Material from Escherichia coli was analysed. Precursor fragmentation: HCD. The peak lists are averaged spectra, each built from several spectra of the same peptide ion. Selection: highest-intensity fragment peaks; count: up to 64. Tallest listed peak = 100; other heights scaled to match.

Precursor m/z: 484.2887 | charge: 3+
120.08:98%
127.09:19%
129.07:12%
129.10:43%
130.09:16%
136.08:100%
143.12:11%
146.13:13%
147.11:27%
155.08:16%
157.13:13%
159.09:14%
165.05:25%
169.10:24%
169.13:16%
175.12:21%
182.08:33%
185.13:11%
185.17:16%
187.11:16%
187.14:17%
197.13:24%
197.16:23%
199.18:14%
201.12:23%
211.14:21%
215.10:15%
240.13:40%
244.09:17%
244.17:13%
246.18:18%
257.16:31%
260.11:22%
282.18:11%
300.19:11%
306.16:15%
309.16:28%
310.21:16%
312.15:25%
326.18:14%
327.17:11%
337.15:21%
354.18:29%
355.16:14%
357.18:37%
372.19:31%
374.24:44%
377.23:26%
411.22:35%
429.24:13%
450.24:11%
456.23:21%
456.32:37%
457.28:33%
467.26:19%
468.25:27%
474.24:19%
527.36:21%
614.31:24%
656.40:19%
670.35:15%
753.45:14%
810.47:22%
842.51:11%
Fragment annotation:
| m/z | ion |
|---|---|
| 147.11 | y1+ +K |
| 246.18 | y2+ +V |
| 456.32 | y4+ +PL |
| 527.36 | y5+ +A |
| 656.40 | y6+ +E |
| 753.45 | y7+ +P |
| 377.23 | y7++ |
| 810.47 | y8+ +G |
| 215.10 | b2+ +VD |
| 429.24 | b4+ +LT |
| 129.10 | y1-H2O+ |
| 130.09 | y1-NH3+ |
| 411.22 | b4-H2O+ |
| 187.11 | a2+ |
| 300.19 | a3+ |
Proposed peptide: VDLTIVGPEAPLVK - confident
Mods: none
Calculated monoisotopic mass: 1449.8443 Da
Backbone bonds with an ion: 9 of 13
Order not shown by the fragments: V1-D2, L3-T4, I5-V6, P11-L12